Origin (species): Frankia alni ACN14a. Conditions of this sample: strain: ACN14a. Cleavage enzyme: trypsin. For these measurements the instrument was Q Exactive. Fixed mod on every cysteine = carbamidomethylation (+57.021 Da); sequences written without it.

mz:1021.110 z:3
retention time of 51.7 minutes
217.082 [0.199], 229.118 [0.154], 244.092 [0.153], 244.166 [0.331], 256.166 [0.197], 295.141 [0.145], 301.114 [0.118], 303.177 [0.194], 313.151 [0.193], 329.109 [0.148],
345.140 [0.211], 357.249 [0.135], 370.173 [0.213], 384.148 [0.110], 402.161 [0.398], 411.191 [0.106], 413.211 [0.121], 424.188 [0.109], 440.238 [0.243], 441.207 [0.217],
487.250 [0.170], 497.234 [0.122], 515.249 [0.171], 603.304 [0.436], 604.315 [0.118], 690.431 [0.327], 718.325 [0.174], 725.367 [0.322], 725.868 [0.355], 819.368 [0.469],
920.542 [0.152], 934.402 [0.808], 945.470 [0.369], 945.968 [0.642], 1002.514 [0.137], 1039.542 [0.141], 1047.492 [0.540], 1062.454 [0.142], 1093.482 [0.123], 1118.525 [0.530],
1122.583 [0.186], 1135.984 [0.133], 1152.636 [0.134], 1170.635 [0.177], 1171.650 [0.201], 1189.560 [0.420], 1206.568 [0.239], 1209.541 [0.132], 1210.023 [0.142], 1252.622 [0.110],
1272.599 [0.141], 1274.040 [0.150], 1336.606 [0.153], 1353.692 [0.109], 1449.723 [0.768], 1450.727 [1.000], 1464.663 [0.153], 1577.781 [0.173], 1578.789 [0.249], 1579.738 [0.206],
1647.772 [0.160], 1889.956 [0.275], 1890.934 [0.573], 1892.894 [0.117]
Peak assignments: {"303.177": "y2+ +QR", "440.238": "y3+ +H", "603.304": "y4+ +Y", "718.325": "y5+ +D", "819.368": "y6+ +T", "934.402": "y7+ +D", "1047.492": "y8+ +I", "1118.525": "y9+ +A", "1189.560": "y10+ +A", "1336.606": "y11+ +M(ox)", "1464.663": "y12+ +Q", "1062.454": "y18++", "1135.984": "y19++ +F", "1209.541": "y20++ +F", "1274.040": "y21++ +E", "217.082": "b2+ +TD", "345.140": "b3+ +Q", "402.161": "b4+ +G", "515.249": "b5+ +I", "1272.599": "y11-CH4SO+", "384.148": "b4-H2O+", "497.234": "b5-H2O+", "487.250": "a5+", "256.166": "internal AAI", "301.114": "internal DQG", "424.188": "internal EFF"}
Match: TDQGIEFFTQDEADQM(ox)AAIDTDYHQR, very high
Mods: oxidation on M16
Bond coverage: 18 of 25
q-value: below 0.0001
Protein match: Catalase (katA, Q0RKZ4)
Neutral mass: 3060.308 Da